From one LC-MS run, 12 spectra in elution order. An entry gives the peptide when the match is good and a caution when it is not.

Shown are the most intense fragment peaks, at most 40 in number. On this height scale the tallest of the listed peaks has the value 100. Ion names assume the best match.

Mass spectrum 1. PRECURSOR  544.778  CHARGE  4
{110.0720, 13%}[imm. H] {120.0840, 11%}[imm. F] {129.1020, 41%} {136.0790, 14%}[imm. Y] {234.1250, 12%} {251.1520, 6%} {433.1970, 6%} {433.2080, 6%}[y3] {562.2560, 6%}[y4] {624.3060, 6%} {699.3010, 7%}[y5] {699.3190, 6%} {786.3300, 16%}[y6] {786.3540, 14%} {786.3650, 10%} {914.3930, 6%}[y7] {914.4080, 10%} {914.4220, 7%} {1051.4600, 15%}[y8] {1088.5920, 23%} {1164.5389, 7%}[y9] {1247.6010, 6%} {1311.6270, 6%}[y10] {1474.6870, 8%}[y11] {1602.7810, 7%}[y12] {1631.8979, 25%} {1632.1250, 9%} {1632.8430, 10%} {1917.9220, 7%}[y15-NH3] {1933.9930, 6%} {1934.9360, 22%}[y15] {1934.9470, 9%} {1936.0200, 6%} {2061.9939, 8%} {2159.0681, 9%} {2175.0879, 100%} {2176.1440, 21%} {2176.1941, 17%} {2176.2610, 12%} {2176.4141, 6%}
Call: LKNFAKYFLHQSHEERE, high, 99%
Calculated monoisotopic mass: 2175.0861 Da; Share of listed intensity explained: 28%; Cleavages seen: 11 of 16; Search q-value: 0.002; Observed mass: 2175.083 Da

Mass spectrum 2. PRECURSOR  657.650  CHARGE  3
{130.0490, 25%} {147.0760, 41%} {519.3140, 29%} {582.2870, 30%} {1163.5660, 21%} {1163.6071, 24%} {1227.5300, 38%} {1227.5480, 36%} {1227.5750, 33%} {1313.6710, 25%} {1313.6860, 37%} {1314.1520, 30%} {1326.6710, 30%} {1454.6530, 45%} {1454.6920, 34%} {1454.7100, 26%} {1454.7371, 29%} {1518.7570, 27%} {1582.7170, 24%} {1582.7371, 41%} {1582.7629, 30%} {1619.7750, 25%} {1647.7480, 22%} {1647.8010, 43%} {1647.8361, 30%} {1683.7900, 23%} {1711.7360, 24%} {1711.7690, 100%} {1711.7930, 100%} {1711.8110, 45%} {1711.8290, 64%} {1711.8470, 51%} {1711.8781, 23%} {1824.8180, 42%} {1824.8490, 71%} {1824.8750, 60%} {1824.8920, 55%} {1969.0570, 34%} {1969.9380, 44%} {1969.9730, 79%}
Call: no confident match
Observed mass: 1969.928 Da

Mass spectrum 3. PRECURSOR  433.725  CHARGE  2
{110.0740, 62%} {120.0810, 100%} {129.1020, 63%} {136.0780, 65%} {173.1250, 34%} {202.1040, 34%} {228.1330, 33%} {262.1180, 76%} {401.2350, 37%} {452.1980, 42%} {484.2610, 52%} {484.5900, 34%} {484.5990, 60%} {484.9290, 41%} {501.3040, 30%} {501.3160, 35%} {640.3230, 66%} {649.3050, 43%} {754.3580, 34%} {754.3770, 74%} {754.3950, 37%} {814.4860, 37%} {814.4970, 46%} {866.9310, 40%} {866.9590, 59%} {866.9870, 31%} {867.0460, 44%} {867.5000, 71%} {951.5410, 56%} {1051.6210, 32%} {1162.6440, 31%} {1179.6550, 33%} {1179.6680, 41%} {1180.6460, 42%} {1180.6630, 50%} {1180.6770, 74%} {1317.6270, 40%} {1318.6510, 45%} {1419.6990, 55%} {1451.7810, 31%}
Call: no reliable match
Observed mass: 865.435 Da

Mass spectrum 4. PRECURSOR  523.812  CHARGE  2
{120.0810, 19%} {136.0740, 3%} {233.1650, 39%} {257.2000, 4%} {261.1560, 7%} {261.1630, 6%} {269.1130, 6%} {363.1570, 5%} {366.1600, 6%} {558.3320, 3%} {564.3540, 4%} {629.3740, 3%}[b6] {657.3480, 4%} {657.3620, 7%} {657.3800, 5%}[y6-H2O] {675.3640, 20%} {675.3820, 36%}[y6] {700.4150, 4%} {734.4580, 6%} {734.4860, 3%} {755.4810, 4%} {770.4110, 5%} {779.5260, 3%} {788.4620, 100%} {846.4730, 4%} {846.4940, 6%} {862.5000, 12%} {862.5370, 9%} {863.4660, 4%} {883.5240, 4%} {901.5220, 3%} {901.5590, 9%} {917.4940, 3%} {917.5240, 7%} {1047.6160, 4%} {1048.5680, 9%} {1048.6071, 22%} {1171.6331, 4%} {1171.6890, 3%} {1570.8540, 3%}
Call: RKSGSLRRS, very low, 30%
Observed mass: 1045.609 Da

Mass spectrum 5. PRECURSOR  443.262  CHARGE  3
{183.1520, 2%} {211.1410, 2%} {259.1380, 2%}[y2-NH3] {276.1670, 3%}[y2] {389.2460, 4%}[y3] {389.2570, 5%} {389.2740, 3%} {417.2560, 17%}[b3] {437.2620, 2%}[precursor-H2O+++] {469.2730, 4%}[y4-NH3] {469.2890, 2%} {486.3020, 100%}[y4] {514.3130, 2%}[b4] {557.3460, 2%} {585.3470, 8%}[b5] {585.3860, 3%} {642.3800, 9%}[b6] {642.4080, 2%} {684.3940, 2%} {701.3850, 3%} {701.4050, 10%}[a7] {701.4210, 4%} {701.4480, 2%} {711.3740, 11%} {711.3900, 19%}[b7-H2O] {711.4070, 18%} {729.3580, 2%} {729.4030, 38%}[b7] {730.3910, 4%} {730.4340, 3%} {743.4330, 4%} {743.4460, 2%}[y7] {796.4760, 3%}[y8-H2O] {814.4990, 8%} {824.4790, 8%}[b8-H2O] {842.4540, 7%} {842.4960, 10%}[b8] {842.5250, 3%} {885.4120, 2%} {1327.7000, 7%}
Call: RIFPAGSIPLTR, high, 99%
Calculated monoisotopic mass: 1326.7772 Da; Share of listed intensity explained: 70%; Cleavages seen: 8 of 11; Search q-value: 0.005; Observed mass: 1326.764 Da

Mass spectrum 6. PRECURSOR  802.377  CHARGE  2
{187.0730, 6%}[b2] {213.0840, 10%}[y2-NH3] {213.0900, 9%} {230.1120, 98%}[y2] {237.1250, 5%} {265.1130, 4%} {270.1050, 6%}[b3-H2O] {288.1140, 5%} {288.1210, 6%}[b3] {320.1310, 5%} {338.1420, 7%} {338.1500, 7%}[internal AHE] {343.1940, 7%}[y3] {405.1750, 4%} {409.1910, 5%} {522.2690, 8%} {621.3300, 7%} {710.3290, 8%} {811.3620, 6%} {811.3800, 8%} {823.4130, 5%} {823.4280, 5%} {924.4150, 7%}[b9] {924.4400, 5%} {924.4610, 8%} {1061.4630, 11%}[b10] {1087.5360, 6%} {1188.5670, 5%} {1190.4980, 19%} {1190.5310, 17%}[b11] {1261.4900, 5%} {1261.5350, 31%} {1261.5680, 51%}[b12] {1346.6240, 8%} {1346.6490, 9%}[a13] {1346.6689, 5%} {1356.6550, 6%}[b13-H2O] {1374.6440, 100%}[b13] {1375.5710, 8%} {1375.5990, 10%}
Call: GETYTCVVAHEALPN, high, 99%
Calculated monoisotopic mass: 1602.7348 Da; Share of listed intensity explained: 63%; Cleavages seen: 7 of 14; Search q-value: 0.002; Observed mass: 1602.739 Da

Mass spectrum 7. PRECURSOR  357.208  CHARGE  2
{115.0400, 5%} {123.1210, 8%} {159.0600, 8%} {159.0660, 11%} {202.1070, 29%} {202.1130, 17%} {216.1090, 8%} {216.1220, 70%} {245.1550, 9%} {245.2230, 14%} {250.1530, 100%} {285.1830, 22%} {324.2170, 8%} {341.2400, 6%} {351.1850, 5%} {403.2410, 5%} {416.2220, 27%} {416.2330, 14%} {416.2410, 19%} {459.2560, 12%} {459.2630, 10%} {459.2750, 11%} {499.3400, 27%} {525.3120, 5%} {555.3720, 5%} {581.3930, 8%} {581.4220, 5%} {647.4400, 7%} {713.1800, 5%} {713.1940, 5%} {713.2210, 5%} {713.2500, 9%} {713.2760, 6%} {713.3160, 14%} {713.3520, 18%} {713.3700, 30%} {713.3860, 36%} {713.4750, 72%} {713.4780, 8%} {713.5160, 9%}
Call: no peptide assigned
Observed mass: 712.401 Da

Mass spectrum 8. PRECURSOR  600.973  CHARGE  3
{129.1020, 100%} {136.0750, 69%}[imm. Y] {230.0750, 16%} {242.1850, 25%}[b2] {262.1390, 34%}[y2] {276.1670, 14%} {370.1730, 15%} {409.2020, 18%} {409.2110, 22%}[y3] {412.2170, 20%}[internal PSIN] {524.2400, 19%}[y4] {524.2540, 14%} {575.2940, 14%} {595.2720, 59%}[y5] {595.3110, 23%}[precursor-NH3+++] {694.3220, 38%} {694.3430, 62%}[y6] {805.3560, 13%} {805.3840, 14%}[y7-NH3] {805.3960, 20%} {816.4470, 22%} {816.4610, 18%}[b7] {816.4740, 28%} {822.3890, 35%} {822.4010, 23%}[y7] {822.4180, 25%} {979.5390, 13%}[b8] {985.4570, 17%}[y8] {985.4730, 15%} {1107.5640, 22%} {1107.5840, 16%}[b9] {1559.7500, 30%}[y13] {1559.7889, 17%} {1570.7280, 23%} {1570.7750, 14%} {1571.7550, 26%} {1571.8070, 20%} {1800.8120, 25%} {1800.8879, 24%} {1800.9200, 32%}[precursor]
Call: IKPSINYYQVADFKD, high, 98%
Calculated monoisotopic mass: 1799.9094 Da; Share of listed intensity explained: 47%; Cleavages seen: 8 of 14; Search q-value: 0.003; Observed mass: 1799.897 Da

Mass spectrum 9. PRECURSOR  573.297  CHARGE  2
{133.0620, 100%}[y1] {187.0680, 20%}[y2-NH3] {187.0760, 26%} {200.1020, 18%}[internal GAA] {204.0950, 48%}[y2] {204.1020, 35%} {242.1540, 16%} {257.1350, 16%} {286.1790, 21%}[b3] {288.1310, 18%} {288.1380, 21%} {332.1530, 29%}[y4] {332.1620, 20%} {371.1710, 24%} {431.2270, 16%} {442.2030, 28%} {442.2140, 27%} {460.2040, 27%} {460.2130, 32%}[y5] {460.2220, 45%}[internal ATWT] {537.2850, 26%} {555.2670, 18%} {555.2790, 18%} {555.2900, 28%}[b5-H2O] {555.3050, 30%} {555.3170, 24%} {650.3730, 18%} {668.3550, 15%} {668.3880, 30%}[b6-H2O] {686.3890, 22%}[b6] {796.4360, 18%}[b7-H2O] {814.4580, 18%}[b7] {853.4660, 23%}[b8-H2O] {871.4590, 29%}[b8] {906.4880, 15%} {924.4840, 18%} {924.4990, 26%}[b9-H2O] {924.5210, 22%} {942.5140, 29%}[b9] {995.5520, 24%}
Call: LATWTIQGAAN, fairly high, 90%
Calculated monoisotopic mass: 1144.5877 Da; Share of listed intensity explained: 52%; Cleavages seen: 6 of 10; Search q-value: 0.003; Observed mass: 1144.579 Da

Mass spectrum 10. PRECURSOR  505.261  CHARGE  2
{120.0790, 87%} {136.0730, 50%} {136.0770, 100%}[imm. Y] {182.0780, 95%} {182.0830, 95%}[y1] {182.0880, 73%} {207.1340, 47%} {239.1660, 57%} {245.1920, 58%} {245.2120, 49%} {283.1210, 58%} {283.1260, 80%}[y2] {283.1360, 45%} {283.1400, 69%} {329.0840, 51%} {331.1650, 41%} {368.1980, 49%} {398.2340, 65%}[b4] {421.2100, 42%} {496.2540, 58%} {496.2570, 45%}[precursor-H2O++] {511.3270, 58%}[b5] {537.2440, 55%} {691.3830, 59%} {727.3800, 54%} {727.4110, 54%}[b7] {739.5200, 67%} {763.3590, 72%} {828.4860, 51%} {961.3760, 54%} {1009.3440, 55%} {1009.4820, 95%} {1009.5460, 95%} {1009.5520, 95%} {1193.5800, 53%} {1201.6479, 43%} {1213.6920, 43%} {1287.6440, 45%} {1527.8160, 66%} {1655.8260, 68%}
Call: VQGLLSETY, low, 55%
Observed mass: 1008.507 Da

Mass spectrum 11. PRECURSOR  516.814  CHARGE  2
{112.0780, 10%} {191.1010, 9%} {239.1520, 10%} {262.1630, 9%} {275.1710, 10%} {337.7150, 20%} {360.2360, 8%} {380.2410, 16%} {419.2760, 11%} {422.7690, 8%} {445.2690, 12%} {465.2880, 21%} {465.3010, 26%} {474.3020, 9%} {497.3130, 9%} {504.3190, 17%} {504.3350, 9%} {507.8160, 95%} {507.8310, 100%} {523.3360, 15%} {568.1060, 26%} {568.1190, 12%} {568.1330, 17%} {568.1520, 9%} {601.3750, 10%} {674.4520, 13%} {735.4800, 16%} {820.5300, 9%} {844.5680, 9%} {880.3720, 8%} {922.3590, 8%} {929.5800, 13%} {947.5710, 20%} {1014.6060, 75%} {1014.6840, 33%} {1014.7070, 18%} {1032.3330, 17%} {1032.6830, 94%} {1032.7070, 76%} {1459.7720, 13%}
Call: no peptide assigned
Observed mass: 1031.613 Da

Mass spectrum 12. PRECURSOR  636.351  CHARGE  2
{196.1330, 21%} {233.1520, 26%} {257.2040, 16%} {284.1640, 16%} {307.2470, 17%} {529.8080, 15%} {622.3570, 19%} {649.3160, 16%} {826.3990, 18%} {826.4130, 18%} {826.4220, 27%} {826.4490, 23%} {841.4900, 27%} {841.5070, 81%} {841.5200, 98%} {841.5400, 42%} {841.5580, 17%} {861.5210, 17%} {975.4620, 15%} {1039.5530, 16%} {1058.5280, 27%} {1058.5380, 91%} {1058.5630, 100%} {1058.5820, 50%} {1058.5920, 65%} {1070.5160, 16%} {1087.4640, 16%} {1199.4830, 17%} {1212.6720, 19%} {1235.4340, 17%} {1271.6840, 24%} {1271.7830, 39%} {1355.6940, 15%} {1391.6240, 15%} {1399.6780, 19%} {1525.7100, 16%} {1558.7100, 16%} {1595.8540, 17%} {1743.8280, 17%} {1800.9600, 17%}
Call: no reliable match
Observed mass: 1270.687 Da

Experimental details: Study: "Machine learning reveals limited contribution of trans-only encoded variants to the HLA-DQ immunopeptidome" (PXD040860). The specimen is from Homo sapiens. Sample conditions: run type: fraction series; strain: IHW09072; material: HLA-homozygous B lymphoblastoid cells; medium: RPMI with 15% fetal bovine serum and sodium pyruvate; extract: HLA-DQ-bound peptides (SPVL3 antibody affinity eluate); fraction: RP-HPLC fraction 21. Protease treatment was omitted before the peptides were measured. Analysis was carried out on TripleTOF 5600.